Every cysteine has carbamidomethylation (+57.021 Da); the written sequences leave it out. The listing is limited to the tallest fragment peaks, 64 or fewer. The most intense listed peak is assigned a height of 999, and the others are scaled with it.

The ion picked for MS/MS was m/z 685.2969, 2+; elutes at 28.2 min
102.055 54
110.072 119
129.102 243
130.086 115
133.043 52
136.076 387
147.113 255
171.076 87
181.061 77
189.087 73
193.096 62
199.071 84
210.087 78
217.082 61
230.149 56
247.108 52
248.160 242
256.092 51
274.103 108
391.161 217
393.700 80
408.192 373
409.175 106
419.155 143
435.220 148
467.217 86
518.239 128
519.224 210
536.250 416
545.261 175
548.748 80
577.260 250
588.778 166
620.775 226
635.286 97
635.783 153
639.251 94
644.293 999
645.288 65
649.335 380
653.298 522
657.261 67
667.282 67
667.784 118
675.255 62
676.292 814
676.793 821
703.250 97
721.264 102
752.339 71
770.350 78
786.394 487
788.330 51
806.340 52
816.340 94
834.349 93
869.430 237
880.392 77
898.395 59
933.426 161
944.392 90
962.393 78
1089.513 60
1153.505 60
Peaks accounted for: 147.113 = y1, 248.160 = y2, 408.192 = y3, 536.250 = y4, 649.335 = y5, 786.394 = y6, 393.700 = y6^2+, 933.426 = y7, 467.217 = y7^2+, 548.748 = y8^2+, 1153.505 = y9, 577.260 = y9^2+, 620.775 = y10^2+, 217.082 = b2, 274.103 = b3, 721.264 = b6, 834.349 = b7, 129.102 = y1-18, 130.086 = y1-17, 230.149 = y2-18, 391.161 = y3-17, 518.239 = y4-18, 519.224 = y4-17, 869.430 = y7-64, 435.220 = y7-64^2+, 1089.513 = y9-64, 545.261 = y9-64^2+, 588.778 = y10-64^2+, 199.071 = b2-18, 256.092 = b3-18, 419.155 = b4-18, 657.261 = b6-64, 703.250 = b6-18, 770.350 = b7-64, 816.340 = b7-18, 944.392 = b8-18, 102.055 = a1, 189.087 = a2, 653.298 = prec-64^2+, 676.292 = prec-18^2+, 110.072 = H immonium, 133.043 = C(cam) immonium, 136.076 = Y immonium, 676.793 = prec-18^2+ iso1
Shortlist:
1) ESGYM[+15.9949]HIQCTK - 99%
Modified residues: oxidation on M5 | Formula: C56H88N16O20S2 | Precursor error: -0.7 ppm | Intensity explained: 78% | Cleavages seen: 10 of 10 | Protein match: Epoxide hydrolase 1 (EPHX1, P07099) | Location: 296-306 | Taxon: Homo sapiens

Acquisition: Derived from Homo sapiens. Conditions of this sample: method: Q Exactive, LC-MS/MS. Protein digestion was performed with trypsin. Fragmentation = HCD.